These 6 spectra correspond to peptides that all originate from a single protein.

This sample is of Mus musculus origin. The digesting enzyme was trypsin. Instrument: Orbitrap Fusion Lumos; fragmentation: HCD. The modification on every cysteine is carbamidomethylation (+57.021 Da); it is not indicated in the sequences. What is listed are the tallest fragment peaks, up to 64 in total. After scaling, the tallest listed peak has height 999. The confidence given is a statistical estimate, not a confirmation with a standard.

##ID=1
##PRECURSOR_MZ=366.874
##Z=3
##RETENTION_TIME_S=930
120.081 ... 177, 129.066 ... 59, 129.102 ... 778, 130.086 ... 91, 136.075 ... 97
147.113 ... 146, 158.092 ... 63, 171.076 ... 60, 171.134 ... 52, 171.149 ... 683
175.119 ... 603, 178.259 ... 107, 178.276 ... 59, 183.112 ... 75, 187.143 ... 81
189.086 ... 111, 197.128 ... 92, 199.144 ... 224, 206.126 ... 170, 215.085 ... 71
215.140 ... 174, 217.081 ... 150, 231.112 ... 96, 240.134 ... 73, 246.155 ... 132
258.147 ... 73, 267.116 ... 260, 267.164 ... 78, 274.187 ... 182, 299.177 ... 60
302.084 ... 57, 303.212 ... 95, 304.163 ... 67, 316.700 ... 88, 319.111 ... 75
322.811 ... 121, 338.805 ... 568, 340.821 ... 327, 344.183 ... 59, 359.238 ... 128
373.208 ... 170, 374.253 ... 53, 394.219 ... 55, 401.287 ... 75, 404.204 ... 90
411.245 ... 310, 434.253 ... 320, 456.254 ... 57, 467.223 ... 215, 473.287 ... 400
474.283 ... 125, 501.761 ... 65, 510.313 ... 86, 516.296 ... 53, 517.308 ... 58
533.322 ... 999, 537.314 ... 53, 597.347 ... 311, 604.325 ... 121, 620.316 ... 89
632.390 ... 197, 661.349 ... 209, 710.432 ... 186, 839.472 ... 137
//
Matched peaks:
175.119 y1 +R
274.187 y2 +V
411.245 y3 +H
206.126 y3^2+
510.313 y4 +V
597.347 y5 +S
299.177 y5^2+
710.432 y6 +L
839.472 y7 +E
158.092 y1-NH3
394.219 y3-NH3
Possible sequences:
* MKELSVHVR - 98%

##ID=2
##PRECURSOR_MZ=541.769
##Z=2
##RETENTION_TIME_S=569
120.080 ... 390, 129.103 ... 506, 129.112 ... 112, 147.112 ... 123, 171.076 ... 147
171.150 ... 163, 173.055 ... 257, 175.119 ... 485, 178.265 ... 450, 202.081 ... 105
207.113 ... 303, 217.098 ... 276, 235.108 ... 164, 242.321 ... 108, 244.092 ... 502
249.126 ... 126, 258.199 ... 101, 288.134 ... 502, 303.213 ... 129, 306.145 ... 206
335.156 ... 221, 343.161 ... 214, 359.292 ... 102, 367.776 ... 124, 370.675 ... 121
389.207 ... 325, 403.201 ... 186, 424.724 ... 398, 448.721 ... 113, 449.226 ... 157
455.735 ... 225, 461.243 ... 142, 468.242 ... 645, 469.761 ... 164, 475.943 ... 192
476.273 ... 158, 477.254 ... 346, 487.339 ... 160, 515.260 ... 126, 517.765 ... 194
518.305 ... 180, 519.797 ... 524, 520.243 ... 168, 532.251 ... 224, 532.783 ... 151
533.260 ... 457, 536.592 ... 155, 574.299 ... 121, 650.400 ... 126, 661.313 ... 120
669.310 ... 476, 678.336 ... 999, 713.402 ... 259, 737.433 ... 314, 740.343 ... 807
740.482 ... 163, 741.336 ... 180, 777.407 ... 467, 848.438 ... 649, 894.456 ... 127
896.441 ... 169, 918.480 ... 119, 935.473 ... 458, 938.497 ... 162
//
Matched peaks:
175.119 y1 +R
303.213 y2 +K
518.305 y4 +NT
678.336 y5 +C
777.407 y6 +V
389.207 y6^2+
848.438 y7 +A
424.724 y7^2+
935.473 y8 +S
468.242 y8^2+
235.108 b2 +FS
306.145 b3 +A
661.313 y5-NH3
217.098 b2-H2O
288.134 b3-H2O
207.113 a2
533.260 prec-NH3^2+
120.080 immonium F
Possible sequences:
* FSAVCNTKR - 90%

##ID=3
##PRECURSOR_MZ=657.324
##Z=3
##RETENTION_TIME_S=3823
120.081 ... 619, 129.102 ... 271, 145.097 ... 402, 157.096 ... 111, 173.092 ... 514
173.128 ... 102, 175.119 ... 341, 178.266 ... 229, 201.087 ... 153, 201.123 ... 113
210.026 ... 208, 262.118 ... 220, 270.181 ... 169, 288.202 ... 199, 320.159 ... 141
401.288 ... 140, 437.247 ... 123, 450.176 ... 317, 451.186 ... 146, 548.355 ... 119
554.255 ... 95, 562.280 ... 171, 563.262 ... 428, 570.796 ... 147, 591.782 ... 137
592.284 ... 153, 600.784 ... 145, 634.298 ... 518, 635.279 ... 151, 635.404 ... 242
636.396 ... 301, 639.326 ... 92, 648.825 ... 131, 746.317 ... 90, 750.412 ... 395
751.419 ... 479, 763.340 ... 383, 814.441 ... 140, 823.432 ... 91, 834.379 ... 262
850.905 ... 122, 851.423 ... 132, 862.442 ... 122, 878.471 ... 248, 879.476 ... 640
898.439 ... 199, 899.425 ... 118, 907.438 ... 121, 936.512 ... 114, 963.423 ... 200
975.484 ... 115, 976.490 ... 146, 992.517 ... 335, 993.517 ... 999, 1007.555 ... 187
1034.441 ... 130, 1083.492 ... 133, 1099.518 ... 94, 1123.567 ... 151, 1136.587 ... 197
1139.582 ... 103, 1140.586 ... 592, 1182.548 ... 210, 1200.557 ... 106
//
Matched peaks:
175.119 y1 +R
450.176 y3 +CD
563.262 y4 +L
634.298 y5 +A
763.340 y6 +E
834.379 y7 +A
963.423 y8 +E
1034.441 y9 +A
850.905 y15^2+
907.438 y16^2+ +L
157.096 b2 +GV
270.181 b3 +L
823.432 b8
936.512 b9 +L
1007.555 b10 +A
1136.587 b11 +E
898.439 b17^2+
746.317 y6-NH3
129.102 a2
Possible sequences:
* GVLLSTHDLAEAEALCDR - 99%
Probable co-eluting peptide: TAFNQDSFLLR/2 at m/z 656.33, with b2 173.092, y2 288.202, b3 320.159, y3 401.288, y4 548.355, y6 750.412, y7 878.471, y8 992.517, y9 1139.582

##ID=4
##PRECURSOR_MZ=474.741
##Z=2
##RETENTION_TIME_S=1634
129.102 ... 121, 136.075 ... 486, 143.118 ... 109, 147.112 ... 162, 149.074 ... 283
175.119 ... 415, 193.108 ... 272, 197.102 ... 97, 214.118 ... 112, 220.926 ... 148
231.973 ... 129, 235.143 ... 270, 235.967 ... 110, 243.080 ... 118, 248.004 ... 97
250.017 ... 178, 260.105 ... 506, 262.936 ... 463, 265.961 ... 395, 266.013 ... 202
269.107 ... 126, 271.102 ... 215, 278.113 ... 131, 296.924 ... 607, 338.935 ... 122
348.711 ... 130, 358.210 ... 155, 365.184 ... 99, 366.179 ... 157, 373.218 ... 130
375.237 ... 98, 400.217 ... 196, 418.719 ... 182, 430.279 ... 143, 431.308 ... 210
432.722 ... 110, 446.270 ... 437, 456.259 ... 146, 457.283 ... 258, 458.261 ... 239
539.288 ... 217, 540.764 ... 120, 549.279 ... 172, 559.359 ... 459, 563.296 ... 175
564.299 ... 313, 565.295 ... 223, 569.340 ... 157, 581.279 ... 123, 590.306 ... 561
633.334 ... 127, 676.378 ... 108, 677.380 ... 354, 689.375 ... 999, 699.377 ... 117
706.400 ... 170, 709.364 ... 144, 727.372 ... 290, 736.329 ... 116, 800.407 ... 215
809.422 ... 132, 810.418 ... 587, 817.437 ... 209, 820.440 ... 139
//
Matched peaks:
175.119 y1 +R
430.279 y4 +AIA
590.306 y5 +C
689.375 y6 +V
817.437 y7 +Q
260.105 b2 +MQ
800.407 y7-NH3
243.080 b2-NH3
Possible sequences:
* MQVCAIAR - 99%
Probable co-eluting peptide: GRPLDTSHIASIR/3 at m/z 474.93, with y3 375.237, y4 446.270, y5 559.359, b7 727.372

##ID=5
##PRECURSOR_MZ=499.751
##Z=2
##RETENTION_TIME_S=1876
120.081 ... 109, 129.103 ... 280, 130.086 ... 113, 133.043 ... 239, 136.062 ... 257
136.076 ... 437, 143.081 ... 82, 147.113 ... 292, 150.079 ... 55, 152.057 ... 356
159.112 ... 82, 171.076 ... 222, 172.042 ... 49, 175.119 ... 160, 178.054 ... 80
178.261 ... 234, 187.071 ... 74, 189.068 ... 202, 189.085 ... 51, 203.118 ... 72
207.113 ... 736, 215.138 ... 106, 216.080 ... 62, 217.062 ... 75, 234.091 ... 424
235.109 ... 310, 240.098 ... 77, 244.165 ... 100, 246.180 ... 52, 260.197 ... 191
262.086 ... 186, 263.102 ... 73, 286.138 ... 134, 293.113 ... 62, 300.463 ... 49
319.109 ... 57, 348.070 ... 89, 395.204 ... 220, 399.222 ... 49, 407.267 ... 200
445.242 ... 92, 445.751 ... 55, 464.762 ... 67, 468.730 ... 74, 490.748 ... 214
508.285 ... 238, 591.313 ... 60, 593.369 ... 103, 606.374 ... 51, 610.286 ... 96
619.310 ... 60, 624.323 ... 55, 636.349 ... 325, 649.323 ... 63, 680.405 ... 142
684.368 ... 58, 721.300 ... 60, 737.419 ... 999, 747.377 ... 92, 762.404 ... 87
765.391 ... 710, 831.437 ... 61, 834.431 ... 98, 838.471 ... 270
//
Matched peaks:
147.113 y1 +K
260.197 y2 +L
407.267 y3 +F
593.369 y5 +SV
680.405 y6 +S
737.419 y7 +G
838.471 y8 +T
262.086 b2 +CT
319.109 b3 +G
129.103 y1-H2O
130.086 y1-NH3
721.300 b7-H2O
133.043 a1
234.091 a2
490.748 prec-H2O^2+
120.081 immonium F
Possible sequences:
* CTGSSVFLK - 99%

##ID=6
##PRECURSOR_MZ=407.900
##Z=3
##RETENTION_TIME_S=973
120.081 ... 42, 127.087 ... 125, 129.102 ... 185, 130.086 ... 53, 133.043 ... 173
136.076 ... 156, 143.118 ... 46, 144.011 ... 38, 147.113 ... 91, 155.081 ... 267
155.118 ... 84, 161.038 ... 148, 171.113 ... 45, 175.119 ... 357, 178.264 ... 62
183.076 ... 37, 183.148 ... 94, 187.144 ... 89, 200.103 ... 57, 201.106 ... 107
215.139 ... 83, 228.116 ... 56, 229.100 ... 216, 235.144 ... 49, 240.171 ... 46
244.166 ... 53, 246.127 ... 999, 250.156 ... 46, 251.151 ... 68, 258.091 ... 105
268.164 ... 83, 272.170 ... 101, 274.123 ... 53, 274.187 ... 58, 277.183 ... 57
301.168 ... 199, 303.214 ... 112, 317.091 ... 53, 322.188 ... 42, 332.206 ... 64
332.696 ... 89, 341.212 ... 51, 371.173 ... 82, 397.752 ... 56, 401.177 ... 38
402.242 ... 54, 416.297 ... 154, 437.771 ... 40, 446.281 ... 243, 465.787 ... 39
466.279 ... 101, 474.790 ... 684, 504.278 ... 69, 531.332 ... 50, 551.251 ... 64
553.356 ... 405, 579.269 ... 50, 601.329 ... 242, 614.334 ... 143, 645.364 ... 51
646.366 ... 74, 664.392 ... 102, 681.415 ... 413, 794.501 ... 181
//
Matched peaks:
175.119 y1 +R
303.214 y2 +K
416.297 y3 +L
553.356 y4 +H
277.183 y4^2+
681.415 y5 +Q
341.212 y5^2+
794.501 y6 +I
397.752 y6^2+
446.281 y7^2+ +P
474.790 y8^2+ +G
531.332 y9^2+ +I
274.123 b2 +CI
664.392 y5-NH3
332.696 y5-NH3^2+
437.771 y7-NH3^2+
466.279 y8-NH3^2+
133.043 a1
246.127 a2
127.087 int. GP-CO
143.118 int. IG-CO
155.081 int. GP
171.113 int. IG
251.151 int. HL
268.164 int. IGP
Possible sequences:
* CIGPIQHLKR - 99%

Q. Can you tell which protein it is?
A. ATP-binding cassette sub-family A member 6 (Abca6, Q8K441).